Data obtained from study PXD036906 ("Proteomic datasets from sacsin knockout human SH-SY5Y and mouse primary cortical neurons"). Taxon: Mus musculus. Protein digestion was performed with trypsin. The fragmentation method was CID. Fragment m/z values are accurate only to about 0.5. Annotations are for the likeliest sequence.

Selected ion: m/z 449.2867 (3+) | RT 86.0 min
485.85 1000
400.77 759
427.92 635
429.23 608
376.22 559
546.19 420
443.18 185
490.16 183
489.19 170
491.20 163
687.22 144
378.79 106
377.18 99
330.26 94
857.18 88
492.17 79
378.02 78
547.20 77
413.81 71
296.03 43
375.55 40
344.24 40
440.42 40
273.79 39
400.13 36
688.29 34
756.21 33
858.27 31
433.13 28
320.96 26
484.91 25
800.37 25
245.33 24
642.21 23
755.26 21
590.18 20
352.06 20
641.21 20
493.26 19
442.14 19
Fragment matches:
485.85 b(8)^2
400.77 b(6)^2
429.23 b(7)^2
376.22 y(1)
546.19 y(3)
443.18 parent-18^3
489.19 y(2)
687.22 b(5)
377.18 y(1) 13C
330.26 y(4)^2
857.18 b(7)
547.20 y(3) 13C
344.24 b(5)^2
273.79 y(3)^2
688.29 b(5) 13C
858.27 b(7) 13C
800.37 b(6)
Ranked matches:
1. [TMT6plex]-ESGALLGLK[TMT6plex] (prob. 0.98)
Chemical formula: C55[13C]8H110N12[15N]2O17
Calculated monoisotopic mass: 1344.8382 Da
Intensity explained: 71%
Backbone bonds with an ion: 4 of 8
Source protein: Regulating synaptic membrane exocytosis protein 1 (Rims1, Q99NE5)
Location: 446-454
Protein's organism: Mus musculus